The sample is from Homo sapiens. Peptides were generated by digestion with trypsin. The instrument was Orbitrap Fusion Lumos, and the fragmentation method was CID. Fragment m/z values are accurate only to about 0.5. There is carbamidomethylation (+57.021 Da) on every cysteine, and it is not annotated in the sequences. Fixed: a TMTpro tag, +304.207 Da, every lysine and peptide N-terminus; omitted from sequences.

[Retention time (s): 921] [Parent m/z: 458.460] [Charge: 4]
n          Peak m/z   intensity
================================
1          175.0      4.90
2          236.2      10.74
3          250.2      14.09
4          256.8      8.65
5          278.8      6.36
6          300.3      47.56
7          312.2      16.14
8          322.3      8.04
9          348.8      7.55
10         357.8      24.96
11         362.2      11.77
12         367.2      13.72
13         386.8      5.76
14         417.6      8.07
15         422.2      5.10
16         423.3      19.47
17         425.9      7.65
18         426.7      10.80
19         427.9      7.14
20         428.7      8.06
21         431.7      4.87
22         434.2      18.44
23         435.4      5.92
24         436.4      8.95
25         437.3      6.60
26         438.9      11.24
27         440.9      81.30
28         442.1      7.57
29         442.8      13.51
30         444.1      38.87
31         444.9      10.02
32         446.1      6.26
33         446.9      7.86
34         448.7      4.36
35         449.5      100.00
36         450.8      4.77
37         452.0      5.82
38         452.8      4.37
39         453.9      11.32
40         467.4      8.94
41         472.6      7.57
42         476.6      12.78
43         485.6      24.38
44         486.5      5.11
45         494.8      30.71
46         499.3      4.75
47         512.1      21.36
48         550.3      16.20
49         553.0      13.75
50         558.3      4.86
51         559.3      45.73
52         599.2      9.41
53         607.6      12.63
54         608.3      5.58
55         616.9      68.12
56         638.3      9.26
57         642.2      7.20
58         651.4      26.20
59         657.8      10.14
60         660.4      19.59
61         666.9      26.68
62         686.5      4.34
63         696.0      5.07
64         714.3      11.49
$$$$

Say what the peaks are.
175.0 is y1 +R; 312.2 is y2 +H; 512.1 is y4 +AE; 256.8 is y4(2+); 599.2 is y5 +S; 300.3 is y5(2+); 714.3 is y6 +D; 357.8 is y6(2+); 422.2 is y7(2+) +E; 472.6 is y8(2+) +T; 638.3 is y11(2+) +SED; 666.9 is y12(2+) +G; 362.2 is b1 +G; 499.3 is b2 +H; 250.2 is b2(2+); 322.3 is b4(2+) +GS; 386.8 is b5(2+) +E; 444.1 is b6(2+) +D; 494.8 is b7(2+) +T; 559.3 is b8(2+) +E; 616.9 is b9(2+) +D; 660.4 is b10(2+) +S; 696.0 is b11(2+) +A; 550.3 is b8-H2O(2+)

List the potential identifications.
GHGSEDTEDSAEHR, probability 0.99

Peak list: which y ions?
y1, y2, y4, y5, y6, y7, y8, y11 and y12.

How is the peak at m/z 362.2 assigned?
The peak at m/z 362.2 belongs to b1, i.e. the first residue (G), charge 1+.

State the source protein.
Sarcoplasmic reticulum histidine-rich calcium-binding protein (HRC, P23327), residues 136 to 149.

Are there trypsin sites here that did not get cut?
Zero missed sites.